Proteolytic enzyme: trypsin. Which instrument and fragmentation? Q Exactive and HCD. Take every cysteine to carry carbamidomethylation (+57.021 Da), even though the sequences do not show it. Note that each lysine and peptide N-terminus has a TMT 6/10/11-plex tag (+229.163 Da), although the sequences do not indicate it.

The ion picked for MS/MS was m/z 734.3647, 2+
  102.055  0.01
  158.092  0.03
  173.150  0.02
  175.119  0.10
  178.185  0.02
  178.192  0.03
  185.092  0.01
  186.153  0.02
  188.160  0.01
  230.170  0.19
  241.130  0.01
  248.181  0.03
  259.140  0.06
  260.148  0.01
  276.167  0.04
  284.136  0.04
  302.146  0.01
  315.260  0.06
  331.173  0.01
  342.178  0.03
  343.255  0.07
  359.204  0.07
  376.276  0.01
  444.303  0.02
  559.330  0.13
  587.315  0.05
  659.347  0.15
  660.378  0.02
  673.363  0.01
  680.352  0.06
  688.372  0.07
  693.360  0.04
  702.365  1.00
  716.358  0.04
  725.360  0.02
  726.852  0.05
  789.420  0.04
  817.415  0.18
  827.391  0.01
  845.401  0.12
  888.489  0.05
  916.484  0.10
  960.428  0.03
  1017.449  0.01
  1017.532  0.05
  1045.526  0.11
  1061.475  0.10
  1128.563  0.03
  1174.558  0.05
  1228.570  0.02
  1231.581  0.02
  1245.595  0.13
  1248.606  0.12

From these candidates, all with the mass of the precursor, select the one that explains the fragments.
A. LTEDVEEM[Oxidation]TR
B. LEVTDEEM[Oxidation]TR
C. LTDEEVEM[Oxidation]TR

Answer: C (LTDEEVEM[Oxidation]TR).

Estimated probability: 99%
Peak identities: 702.37 (parent-CH4SO++), 230.17 (cleaved tag), 817.42 (b(5)), 559.33 (b(3)), 845.40 (y(7)-CH4SO), 1045.53 (b(7)), 916.48 (b(6)), 175.12 (y(1)), 1061.48 (y(9)-CH4SO), 359.20 (y(3)-CH4SO), 688.37 (b(4)), 343.26 (b(1)), 315.26 (a(1)), 259.14 (y(2)-NH3), 587.32 (y(5)-CH4SO), 1017.53 (a(7)), 888.49 (a(6)), 1174.56 (b(8)-H2O), 789.42 (a(5)), 716.36 (y(6)-CH4SO), 276.17 (y(2)), 158.09 (y(1)-NH3), 960.43 (y(8)-CH4SO), 1128.56 (b(8)-CH4SO), 444.30 (b(2)), 725.36 (parent-H2O++), 660.38 (a(4)), 102.06 (imm(E))